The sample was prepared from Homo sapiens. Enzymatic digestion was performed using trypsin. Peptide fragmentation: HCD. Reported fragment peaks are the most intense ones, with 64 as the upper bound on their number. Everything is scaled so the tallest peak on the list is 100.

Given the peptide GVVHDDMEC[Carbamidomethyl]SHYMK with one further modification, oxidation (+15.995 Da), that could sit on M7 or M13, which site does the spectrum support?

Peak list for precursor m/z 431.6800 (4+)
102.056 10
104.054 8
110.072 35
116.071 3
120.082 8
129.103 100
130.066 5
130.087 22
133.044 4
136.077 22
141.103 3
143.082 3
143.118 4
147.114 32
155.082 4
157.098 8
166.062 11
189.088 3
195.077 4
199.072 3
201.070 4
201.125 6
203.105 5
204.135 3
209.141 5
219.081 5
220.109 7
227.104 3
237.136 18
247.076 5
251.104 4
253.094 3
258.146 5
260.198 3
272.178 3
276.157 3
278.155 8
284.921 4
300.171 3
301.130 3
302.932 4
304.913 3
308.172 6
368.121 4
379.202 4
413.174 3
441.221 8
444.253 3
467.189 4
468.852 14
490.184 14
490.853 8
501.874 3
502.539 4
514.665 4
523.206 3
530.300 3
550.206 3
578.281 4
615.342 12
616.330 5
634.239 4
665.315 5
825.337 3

Modification site M7, peptide GVVHDDM[Oxidation]EC[Carbamidomethyl]SHYMK. The observation of y2 at 278.155, y3 at 441.221 and y5 at 665.315 is consistent with M7 and inconsistent with M13.

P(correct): 99%
Ions assigned: 102.056 -> E immonium | 104.054 -> M immonium | 110.072 -> H immonium | 129.103 -> a2 | 130.087 -> y1-NH3 | 133.044 -> C(cam) immonium | 136.077 -> Y immonium | 147.114 -> y1 | 157.098 -> b2 | 209.141 -> int(VH-CO) | 237.136 -> int(VH) | 253.094 -> int(HD) | 278.155 -> y2 | 301.130 -> int(HY) | 368.121 -> int(HDD) | 413.174 -> y6²⁺ | 441.221 -> y3 | 467.189 -> int(VHDD) | 490.184 -> y11³⁺ | 523.206 -> y12³⁺ | 578.281 -> y4 | 665.315 -> y5 | 825.337 -> y6